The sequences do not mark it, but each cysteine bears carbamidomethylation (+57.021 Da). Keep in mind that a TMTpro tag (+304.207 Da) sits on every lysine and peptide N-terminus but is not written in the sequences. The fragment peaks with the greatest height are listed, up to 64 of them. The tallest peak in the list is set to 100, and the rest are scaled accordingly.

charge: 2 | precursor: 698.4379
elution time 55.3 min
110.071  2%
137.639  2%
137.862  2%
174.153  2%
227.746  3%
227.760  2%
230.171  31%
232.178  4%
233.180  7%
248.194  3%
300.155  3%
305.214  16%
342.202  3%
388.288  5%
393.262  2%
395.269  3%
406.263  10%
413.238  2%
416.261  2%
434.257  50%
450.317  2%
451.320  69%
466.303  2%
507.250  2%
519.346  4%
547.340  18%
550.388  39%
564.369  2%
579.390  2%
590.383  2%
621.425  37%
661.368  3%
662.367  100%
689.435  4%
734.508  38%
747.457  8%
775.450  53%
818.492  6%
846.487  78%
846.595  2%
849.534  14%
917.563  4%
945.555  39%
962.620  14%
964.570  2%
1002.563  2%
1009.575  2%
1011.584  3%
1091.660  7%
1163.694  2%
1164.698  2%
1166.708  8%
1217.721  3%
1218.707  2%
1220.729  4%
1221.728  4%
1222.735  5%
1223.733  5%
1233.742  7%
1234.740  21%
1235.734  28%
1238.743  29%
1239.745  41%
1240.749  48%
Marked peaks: {"y1": 451.320, "y2": 550.388, "y3": 621.425, "y4": 734.508, "y5": 849.534, "y6": 962.620, "b1": 434.257, "b2": 547.340, "b3": 662.367, "b4": 775.450, "b5": 846.487, "b6": 945.555, "y5-H2O 2+": 416.261, "a1": 406.263, "a2": 519.346, "a4": 747.457, "a5": 818.492, "a6": 917.563, "precursor-H2O 2+": 689.435, "int. DLA": 300.155, "int. LDL": 342.202, "int. LDLA": 413.238, "whole tag": 305.214}
Possible peptides:
  ELDLAVK (0.99)
PTMs: only the fixed ones
Molecular formula: C51[13C]14H112N10[15N]4O18
Calculated monoisotopic mass: 1394.8630 Da
Mass error: -1.3 ppm
Protein match: Tetratricopeptide repeat protein 38 (TTC38, Q5R3I4)
Residues: 88-94
Observed mass: 1394.861 Da
Residues whose order the peaks leave open: none

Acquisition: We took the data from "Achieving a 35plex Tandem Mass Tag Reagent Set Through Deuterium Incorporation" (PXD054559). The material is from Homo sapiens. The sample: material: cells. The protein sample was treated with trypsin for digestion. Peptide fragmentation: HCD.